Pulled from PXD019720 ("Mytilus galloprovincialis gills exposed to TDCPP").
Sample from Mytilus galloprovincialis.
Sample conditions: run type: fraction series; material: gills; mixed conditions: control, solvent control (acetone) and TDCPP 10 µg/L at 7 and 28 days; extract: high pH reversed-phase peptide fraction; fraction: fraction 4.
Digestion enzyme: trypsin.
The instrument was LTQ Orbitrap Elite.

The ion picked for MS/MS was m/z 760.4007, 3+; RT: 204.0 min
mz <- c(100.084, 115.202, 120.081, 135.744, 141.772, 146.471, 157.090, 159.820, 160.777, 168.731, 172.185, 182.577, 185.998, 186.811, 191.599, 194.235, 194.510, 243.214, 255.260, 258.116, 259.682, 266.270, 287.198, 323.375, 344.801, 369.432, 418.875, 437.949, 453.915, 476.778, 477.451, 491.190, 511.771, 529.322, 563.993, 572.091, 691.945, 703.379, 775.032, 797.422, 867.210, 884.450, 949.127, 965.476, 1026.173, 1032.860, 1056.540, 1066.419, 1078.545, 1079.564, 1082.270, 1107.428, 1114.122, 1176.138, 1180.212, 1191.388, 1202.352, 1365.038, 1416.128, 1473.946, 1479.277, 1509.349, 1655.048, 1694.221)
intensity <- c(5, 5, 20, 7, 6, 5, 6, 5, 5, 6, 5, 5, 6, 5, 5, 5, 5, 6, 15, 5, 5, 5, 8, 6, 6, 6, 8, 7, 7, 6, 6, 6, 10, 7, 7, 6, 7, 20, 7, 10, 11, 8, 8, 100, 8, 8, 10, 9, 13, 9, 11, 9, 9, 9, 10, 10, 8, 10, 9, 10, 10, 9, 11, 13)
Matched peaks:
- 120.08: immonium F
- 529.32: b(3)
- 703.38: b(5)
- 797.42: y(4)
- 884.45: y(5)
- 965.48: b(7)
- 1078.55: b(8)
Possible identities:
* (tmt)-IADSSFDILGFSYEEK(tmt) (strong)
Mods: a TMT 6/10/11-plex tag on the N-terminus and a TMT 6/10/11-plex tag on K16; Formula: C99[13C]8H161N19[15N]2O33; Theoretical neutral mass: 2278.1775 Da; Mass error: +1.2 ppm; Share of listed intensity explained: 29%; Cleavages seen: 6 of 15; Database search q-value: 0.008; Observed mass: 2278.180 Da